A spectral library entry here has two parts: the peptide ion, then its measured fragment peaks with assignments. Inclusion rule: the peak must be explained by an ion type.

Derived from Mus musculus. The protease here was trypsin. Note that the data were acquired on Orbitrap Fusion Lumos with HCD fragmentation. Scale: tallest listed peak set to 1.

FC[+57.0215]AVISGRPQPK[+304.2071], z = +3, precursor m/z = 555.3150
peak 120.081 / 0.648 "imm. F"
peak 204.080 / 0.105 "internal-C[+57.0215]A-CO"
peak 226.119 / 0.040 "internal-PQ"
peak 232.075 / 0.122 "internal-C[+57.0215]A"
peak 280.112 / 0.101 "a2"
peak 301.162 / 0.032 "internal-SGR"
peak 305.215 / 0.051 "whole tag"
peak 308.107 / 0.407 "b2"
peak 331.144 / 0.117 "internal-C[+57.0215]AV"
peak 379.144 / 0.316 "b3"
peak 387.246 / 0.034 "y4 2+"
peak 414.246 / 0.041 "internal-ISGR"
peak 450.216 / 0.052 "a4"
peak 451.322 / 0.051 "y1"
peak 478.212 / 0.031 "b4"
peak 493.807 / 0.120 "y6 2+"
peak 537.324 / 0.515 "y7 2+"
peak 548.374 / 0.269 "y2"
peak 593.866 / 0.964 "y8 2+"
peak 643.400 / 0.582 "y9 2+"
peak 678.919 / 1.000 "y10 2+"
peak 758.934 / 0.132 "y11 2+"
peak 773.487 / 0.131 "y4"
peak 1073.637 / 0.026 "y7"
ID confidence: very high, 99%

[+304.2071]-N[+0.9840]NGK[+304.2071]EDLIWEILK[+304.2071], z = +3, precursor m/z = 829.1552
peak 305.215 / 0.451 "whole tag"
peak 420.242 / 0.681 "b1"
peak 451.320 / 1.000 "y1"
peak 564.405 / 0.740 "y2"
peak 634.343 / 0.693 "b6 2+"
peak 677.487 / 0.347 "y3"
peak 690.886 / 0.654 "b7 2+"
peak 747.426 / 0.593 "b8 2+"
peak 806.538 / 0.384 "y4"
peak 904.990 / 0.896 "b10 2+"
peak 961.532 / 0.294 "b11 2+"
peak 992.610 / 0.258 "y5"
peak 1033.615 / 0.438 "y12 2+"
ID confidence: high, 95%

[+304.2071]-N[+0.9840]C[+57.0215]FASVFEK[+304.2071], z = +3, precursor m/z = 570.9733
peak 120.081 / 1.000 "imm. F"
peak 159.077 / 0.049 "internal-AS"
peak 249.124 / 0.141 "internal-FE-CO"
peak 277.119 / 0.075 "internal-FE"
peak 281.681 / 0.054 "y2-H2O 2+"
peak 305.215 / 0.154 "whole tag"
peak 392.247 / 0.071 "a1"
peak 420.243 / 0.280 "b1"
peak 451.321 / 0.843 "y1"
peak 562.352 / 0.145 "y2-H2O"
peak 580.273 / 0.858 "b2"
peak 580.362 / 0.563 "y2"
peak 727.343 / 0.333 "b3"
peak 727.432 / 0.489 "y3"
peak 770.385 / 0.059 "a4"
peak 798.381 / 0.220 "b4"
peak 826.497 / 0.098 "y4"
peak 867.399 / 0.601 "b5-H2O"
peak 885.413 / 0.277 "b5"
peak 913.533 / 0.065 "y5"
peak 966.471 / 0.074 "b6-H2O"
ID confidence: very high, 99%

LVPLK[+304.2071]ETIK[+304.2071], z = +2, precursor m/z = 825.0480
peak 185.165 / 0.100 "a2"
peak 213.160 / 0.024 "b2"
peak 305.215 / 0.078 "whole tag"
peak 451.320 / 0.204 "y1"
peak 564.404 / 0.067 "y2"
peak 613.902 / 0.054 "y5 2+"
peak 643.448 / 0.077 "internal-PLK[+304.2071]"
peak 665.452 / 0.089 "y3"
peak 670.444 / 0.024 "y6 2+"
peak 709.970 / 0.042 "y7-H2O 2+"
peak 718.971 / 1.000 "y7 2+"
peak 768.504 / 0.045 "y8 2+"
peak 772.490 / 0.076 "internal-PLK[+304.2071]E"
peak 776.483 / 0.023 "y4-H2O"
peak 794.495 / 0.106 "y4"
peak 855.602 / 0.050 "b5"
peak 873.539 / 0.041 "internal-PLK[+304.2071]ET"
peak 984.636 / 0.043 "b6"
peak 986.621 / 0.068 "internal-PLK[+304.2071]ETI"
peak 1067.672 / 0.018 "b7-H2O"
peak 1085.692 / 0.035 "b7"
peak 1198.778 / 0.048 "b8"
peak 1226.797 / 0.027 "y5"
peak 1339.878 / 0.020 "y6"
peak 1436.935 / 0.052 "y7"
ID confidence: very high, 99%